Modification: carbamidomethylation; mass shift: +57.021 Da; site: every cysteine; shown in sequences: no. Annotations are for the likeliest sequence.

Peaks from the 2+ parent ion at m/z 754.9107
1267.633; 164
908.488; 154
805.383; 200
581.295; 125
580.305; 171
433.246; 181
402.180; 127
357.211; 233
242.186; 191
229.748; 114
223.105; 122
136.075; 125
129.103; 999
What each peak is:
ion	m/z
y4	433.246
y5 +F	580.305
y8 +TNI	908.488
y11 +DIM	1267.633
b2 +LK	242.186
b3 +D	357.211
y1-H2O	129.103
Likeliest peptide: LKDIMTNIFNTAK (90%)
Modifications: none
Molecular formula: C67H113N17O20S
Mass error: -0.0 ppm
Share of listed intensity explained: 72%
Neutral mass: 1507.807 Da
Stretches of unproven order: L1-K2, I4-M5, T6-I8, N10-K13

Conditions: Organisms in this study: Streptococcus pneumoniae TIGR4 and Streptococcus pneumoniae D39. Experimental condition: strain: TIGR4; genotype: wild type; material: cell lysate; extract: size-exclusion fractions 4-5, >10 kDa, SDS-PAGE band. The digesting enzyme was trypsin. Spectra were acquired on Q Exactive HF.